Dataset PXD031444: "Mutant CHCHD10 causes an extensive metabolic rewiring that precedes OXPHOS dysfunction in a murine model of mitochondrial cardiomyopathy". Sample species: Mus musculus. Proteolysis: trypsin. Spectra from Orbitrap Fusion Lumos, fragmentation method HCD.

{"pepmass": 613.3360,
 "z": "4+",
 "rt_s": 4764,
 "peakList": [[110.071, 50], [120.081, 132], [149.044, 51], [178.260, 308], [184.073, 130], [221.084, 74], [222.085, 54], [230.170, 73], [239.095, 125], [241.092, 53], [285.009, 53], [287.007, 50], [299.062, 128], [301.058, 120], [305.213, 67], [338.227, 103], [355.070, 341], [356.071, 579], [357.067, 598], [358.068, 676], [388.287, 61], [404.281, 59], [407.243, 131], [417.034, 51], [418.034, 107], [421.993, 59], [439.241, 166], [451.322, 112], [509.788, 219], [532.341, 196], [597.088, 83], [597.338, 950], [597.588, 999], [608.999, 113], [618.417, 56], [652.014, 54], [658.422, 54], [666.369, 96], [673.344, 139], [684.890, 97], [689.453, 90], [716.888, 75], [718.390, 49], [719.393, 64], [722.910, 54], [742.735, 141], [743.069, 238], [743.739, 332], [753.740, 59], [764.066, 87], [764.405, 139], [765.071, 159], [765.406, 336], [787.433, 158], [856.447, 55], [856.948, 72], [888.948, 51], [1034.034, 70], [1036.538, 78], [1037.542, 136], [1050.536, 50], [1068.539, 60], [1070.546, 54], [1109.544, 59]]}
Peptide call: none found